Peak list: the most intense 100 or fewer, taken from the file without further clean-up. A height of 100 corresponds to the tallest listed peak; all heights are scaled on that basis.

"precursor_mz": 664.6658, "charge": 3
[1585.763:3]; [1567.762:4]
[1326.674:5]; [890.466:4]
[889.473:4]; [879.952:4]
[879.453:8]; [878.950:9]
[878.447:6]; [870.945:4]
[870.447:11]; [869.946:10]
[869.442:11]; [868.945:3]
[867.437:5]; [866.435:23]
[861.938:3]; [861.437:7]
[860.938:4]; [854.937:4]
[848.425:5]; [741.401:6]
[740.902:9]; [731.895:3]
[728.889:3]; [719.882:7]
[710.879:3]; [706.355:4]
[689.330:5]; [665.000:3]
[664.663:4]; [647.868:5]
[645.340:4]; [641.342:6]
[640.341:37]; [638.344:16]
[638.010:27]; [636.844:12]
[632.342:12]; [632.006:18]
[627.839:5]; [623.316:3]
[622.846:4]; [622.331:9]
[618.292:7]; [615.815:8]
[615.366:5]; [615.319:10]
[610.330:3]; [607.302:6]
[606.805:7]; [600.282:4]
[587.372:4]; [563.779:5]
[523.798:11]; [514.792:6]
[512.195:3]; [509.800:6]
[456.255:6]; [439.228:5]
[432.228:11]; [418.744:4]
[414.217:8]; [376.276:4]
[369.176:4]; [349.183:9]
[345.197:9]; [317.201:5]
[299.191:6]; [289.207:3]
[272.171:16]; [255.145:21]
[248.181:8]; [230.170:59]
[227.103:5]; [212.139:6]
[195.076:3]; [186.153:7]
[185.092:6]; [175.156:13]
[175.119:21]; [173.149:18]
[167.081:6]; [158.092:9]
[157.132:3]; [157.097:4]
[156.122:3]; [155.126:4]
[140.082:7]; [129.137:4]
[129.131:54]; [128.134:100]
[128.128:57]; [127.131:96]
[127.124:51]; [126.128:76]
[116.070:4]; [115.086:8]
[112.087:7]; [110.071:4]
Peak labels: 175.119: y1 +R, 272.171: y2 +P, 456.255: y4 +PS, 640.341: y6 +PS, 866.435: y8 +PE, 647.868: y10++ +AK[+229.1629], 740.902: y12++ +GE, 512.195: b2 +[+229.1629]-S[+79.9663]D, 563.779: b6++, 158.092: y1-NH3, 255.145: y2-NH3, 439.228: y4-NH3, 622.331: y6-H2O, 623.316: y6-NH3, 848.425: y8-H2O, 731.895: y12-H2O++, 414.217: b2-H3PO4, 600.282: b4-H3PO4, 514.792: b6-H3PO4++, 627.839: b8-H3PO4++, 719.882: b10-H3PO4++, 369.176: a1, 632.006: precursor-H3PO4+++, 664.663: precursor+++, 615.366: int(GEAK[+229.1629]), 112.087: immonium R-NH3, 230.170: intact tag, 126.128: reporter ion, 127.124: reporter ion, 127.131: reporter ion, 128.128: reporter ion, 128.134: reporter ion, 129.131: reporter ion, 129.137: reporter ion, 632.342: precursor-H3PO4+++ isotope, 641.342: y6 isotope, 665.000: precursor+++ isotope, 741.401: y12++ isotope, 867.437: y8 isotope
Best candidate: [+229.1629]-S[+79.9663]DGEAK[+229.1629]PEPSPSPR
Assignment confidence: 99%
Precursor error: -0.6 ppm | Backbone bonds with an ion: 7 of 13 | Species: Homo sapiens | Neutral mass: 1990.976 Da | Stretches of unproven order: S1-D2, G3-E4, A5-K6, P7-E8, P9-S10, P11-S12

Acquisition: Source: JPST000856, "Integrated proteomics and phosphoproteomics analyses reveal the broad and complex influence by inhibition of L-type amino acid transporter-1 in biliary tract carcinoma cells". The biological source of the sample is Homo sapiens. Sample conditions: strain: KKU-055; material: biliary tract cancer cells; extract: IMAC phosphopeptide enrichment. Proteolysis was carried out with trypsin. Instrument = Q Exactive.